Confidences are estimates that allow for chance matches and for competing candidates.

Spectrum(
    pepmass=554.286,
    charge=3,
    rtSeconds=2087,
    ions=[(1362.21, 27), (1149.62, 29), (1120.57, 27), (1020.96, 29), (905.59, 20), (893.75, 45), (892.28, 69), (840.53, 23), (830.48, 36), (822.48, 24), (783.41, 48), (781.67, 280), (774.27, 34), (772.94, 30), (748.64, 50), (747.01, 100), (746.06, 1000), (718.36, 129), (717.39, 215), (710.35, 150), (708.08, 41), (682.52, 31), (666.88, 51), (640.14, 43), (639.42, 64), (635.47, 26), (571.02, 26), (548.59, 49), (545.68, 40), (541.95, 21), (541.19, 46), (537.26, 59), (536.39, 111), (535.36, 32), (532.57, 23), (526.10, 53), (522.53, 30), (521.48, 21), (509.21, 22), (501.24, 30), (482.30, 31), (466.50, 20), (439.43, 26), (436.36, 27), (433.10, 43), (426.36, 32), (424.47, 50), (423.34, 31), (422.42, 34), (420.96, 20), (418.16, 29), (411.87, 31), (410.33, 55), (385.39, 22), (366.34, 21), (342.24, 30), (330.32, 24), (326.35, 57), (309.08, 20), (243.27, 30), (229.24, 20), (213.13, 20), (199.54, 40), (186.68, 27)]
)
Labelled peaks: y8 at 892.28, y10 at 1120.57, y13++ at 710.35, y14++ at 746.06, y15++ at 781.67, b6 at 541.19, b9 at 840.53
Shortlist:
1. VAAEGIVEAYIHM(ox)GGK: near certain
Chemical formula: C73H117N19O23S | Share of listed intensity explained: 41% | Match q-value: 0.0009 | Source protein: Elongation factor Ts (tsf, A0A1F2PDM2) | Protein positions: 53-68 | Species: Acetobacterium wieringae | Measured neutral mass: 1659.836 Da | Order taken from the database: E4-I6, V7-E8, Y10-K16

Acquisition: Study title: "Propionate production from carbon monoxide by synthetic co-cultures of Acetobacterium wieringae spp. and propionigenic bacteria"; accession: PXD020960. Species listed for the study: Acetobacterium wieringae and Anaerotignum neopropionicum DSM 3847. The study asks how a synthetic co-culture of the carboxydotrophic acetogen Acetobacterium wieringae strain JM and the propionigenic Anaerotignum neopropionicum converts carbon monoxide into propionate. Co-cultures grown on CO with acetate were sampled for proteomics at the acetogenic phase (day 4) and at later propionigenic phases (days 11 and 15); gel lanes were cut into slices and measured separately. Conditions of this sample: strain: Acetobacterium wieringae strain JM + Anaerotignum neopropionicum DSM 3847; material: cell pellet; treatment: carbon monoxide with 20 mM acetate; medium: basal medium with 1 mM formate, 0.1 g/L yeast extract, 20 mM acetate, CO/N2/CO2 (50:30:20) headspace; time: day 4; extract: SDS lysate, in-gel trypsin digest; fraction: gel slice 1. Protease for the digest: trypsin. The mass spectrometer used was LTQ Orbitrap, with CID as the fragmentation method. Low-resolution MS/MS; allow 0.5 m/z on fragment masses.